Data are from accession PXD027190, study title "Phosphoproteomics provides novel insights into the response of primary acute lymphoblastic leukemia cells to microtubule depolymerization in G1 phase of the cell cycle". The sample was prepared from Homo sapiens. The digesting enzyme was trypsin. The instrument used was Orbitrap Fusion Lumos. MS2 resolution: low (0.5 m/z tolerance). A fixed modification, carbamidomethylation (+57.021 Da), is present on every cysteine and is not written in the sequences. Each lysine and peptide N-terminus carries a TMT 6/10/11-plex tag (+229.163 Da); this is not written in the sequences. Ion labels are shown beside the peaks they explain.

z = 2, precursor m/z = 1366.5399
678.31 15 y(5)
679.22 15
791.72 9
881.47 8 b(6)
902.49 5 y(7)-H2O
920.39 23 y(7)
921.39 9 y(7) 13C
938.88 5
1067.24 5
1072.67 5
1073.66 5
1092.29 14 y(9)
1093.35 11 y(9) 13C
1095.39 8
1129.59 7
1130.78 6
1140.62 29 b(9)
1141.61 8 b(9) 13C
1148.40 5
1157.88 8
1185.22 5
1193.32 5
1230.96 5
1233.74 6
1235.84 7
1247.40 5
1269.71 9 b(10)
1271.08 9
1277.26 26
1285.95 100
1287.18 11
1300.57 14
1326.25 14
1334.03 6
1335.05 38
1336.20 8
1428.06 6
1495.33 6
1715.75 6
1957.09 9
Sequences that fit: {"SNSSYLGSDEM(+15.99)GS(+79.97)GDELPCDMR": "85%"}
Mods: oxidation on M11 and phosphorylation on S13; Monoisotopic mass: 2731.0652 Da; Error: +0.0 ppm; Cleavages seen: 6 of 21; From protein: Phosphatidylinositol 3,4,5-trisphosphate-dependent Rac exchanger 1 protein (PREX1, Q8TCU6); Residues: 1188-1209; Taxon: Homo sapiens; Measured neutral mass: 2731.065 Da; Order not fixed by the main ion series: S1-L6, G7-D9, M11-S13, G14-D15, E16-L17, P18-R22